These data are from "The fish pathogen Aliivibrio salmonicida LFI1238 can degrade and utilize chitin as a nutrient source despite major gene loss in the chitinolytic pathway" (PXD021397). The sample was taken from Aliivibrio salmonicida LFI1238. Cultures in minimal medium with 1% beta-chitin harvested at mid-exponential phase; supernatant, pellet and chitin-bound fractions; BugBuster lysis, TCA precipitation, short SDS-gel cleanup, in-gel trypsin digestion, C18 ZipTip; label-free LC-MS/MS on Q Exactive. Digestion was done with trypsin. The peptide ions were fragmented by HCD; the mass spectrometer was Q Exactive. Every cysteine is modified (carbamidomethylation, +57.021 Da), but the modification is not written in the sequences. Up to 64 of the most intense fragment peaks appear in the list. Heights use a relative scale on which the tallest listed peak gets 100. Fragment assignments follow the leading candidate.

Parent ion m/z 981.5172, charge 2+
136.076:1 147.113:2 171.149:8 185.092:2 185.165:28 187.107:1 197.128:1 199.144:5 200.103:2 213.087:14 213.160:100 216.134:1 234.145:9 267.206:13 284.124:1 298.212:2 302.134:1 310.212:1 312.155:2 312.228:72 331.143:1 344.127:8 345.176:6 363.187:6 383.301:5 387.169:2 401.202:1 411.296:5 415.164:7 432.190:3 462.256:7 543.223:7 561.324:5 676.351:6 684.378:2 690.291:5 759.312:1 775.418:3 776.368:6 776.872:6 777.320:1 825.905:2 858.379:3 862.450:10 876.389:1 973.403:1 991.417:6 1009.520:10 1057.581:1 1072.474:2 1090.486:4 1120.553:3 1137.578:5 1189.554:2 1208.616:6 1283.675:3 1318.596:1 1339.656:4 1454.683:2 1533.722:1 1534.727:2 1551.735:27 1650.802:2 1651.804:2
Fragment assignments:
147.113,y1
171.149,internal VV-CO
185.092,internal PD-CO
185.165,a2
187.107,internal SV
197.128,internal VP
199.144,internal VV
200.103,internal AQ
213.087,internal PD
213.160,b2
216.134,y2-H2O
234.145,y2
284.124,internal SVD-H2O
302.134,internal SVD
312.155,internal VPD
312.228,b3
331.143,internal MAQ
344.127,internal PDM
345.176,y3-H2O
363.187,y3
383.301,a4
401.202,internal SVDV
411.296,b4
415.164,internal PDMA
462.256,y4
543.223,internal PDMAQ
561.324,y5
676.351,y6
690.291,internal PDMAQF
775.418,y7
776.368,y14++
776.872,y14++ M+1
825.905,y15++
862.450,y8
1009.520,y9
1120.553,y10-NH3
1137.578,y10
1208.616,y11
1339.656,y12
1454.683,y13
1533.722,y14-H2O
1534.727,y14-H2O M+1
1551.735,y14
1650.802,y15
1651.804,y15 M+1
Likeliest peptide: VLVVPDMAQFSVDVVESK (99%)
Modified residues: none
Error: +1.0 ppm
Share of listed intensity explained: 89%
Backbone bonds with an ion: 16 of 17
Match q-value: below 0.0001
Residues the ladder does not order: V1-L2